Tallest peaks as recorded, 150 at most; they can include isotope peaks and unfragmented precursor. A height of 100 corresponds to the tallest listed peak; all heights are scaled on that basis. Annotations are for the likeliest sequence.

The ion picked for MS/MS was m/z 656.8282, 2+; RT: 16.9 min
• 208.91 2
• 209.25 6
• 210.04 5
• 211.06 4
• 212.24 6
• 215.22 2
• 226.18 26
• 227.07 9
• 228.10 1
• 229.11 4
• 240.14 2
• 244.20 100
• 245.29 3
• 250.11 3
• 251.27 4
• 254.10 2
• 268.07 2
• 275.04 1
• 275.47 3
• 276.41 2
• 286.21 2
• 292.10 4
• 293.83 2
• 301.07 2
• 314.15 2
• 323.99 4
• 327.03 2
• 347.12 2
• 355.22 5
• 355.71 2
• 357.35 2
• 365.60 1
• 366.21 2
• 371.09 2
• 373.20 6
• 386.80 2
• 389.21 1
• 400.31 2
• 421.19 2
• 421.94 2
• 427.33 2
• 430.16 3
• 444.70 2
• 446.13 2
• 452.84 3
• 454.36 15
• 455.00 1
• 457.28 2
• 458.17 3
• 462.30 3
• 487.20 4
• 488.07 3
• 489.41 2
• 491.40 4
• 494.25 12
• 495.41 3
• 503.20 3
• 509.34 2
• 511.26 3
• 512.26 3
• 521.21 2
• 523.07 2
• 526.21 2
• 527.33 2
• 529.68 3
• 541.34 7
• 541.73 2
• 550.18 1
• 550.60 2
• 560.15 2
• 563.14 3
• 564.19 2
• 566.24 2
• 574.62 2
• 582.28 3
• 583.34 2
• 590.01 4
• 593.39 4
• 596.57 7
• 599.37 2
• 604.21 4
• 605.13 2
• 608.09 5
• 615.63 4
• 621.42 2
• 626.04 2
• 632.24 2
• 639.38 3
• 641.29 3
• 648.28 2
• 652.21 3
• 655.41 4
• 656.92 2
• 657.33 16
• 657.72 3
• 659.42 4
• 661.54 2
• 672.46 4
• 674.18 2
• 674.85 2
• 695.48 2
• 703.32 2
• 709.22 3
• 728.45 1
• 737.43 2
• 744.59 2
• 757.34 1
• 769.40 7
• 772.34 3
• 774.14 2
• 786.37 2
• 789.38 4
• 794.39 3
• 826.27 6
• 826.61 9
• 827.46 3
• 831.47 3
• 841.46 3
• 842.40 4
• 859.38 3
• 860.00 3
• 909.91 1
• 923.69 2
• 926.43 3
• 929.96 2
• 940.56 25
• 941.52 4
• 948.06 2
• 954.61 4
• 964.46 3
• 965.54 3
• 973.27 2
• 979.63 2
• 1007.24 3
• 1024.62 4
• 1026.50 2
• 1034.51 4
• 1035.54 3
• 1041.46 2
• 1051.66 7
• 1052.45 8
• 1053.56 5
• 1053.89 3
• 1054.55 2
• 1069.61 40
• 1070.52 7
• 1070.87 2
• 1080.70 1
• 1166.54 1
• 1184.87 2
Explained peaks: 357.35 -> y3+ | 454.36 -> y4+ | 541.34 -> y5+ | 769.40 -> y7+ | 826.61 -> y8+ | 940.56 -> y9+ | 1069.61 -> y10+ | 373.20 -> b3+ | 487.20 -> b4+ | 772.34 -> b7+ | 859.38 -> b8+ | 355.22 -> b3-H2O+ | 641.29 -> b6-NH3+ | 841.46 -> b8-H2O+ | 842.40 -> b8-NH3+ | 226.18 -> b2-H2O+ or y2-H2O+ | 244.20 -> y2+ or b2+ | 827.46 -> y8+ isotope | 941.52 -> y9+ isotope | 1070.52 -> y10+ isotope
First choice: DKENGNNSPLPK
Probability correct: 99%
Chemical formula: C54H89N17O21
Calculated mass: 1311.6419 Da
Explained intensity: 42%
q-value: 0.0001
Taxon: Homo sapiens
Observed mass: 1311.642 Da

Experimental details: Biological source: Homo sapiens. Recorded for this sample: method: Orbitrap Fusion Lumos, label-free. Digestion enzyme: trypsin. Fragmentation | HCD. MS2 resolution: low (0.5 m/z tolerance).